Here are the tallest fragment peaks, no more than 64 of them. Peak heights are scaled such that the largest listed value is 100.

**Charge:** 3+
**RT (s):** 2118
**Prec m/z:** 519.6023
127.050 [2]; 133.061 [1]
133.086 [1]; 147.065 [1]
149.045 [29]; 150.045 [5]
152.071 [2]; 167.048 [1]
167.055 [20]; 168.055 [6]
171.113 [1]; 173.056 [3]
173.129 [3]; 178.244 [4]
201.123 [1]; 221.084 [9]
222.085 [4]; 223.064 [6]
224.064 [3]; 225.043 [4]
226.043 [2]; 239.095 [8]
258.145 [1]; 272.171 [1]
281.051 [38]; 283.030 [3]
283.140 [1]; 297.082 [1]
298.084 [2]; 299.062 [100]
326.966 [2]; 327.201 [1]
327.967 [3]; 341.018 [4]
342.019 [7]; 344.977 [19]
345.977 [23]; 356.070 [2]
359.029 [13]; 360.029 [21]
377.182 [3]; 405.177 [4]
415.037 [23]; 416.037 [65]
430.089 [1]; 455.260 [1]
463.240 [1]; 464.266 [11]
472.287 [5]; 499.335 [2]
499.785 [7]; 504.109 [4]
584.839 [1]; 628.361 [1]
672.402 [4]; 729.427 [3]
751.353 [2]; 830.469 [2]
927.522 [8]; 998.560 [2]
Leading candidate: GDESGLAPTTEVKPR
ID confidence: 90%
Elemental formula: C65H109N19O25
Precursor mass error: +0.6 ppm
Backbone bonds with an ion: 9 of 14
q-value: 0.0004
Protein: Beta-N-acetylhexosaminidase (strH, P49610)
Taxon: Streptococcus pneumoniae
Observed mass: 1555.785 Da
Residues whose order the peaks leave open: G1-D2, G5-L6, T10-E11, V12-K13, P14-R15
Annotation:
b2	173.06
y2	272.17
y8-H2O++	455.26
y8++	464.27
y4	499.34
y9++	499.79
y11++	584.84
y12++	628.36
y6	729.43
y7	830.47
y8	927.52
y9	998.56

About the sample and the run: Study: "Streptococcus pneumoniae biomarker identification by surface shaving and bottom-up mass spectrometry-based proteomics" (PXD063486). The sample was sourced from Streptococcus pneumoniae. Sample details: strain: CCUG 17113; material: intact cells (surface-shaved peptides); medium: Columbia agar with 5% horse blood; time: 18 h (stationary phase); extract: trypsin surface shaving; method: Orbitrap Fusion Lumos, DDA. The peptides come from proteins digested with trypsin.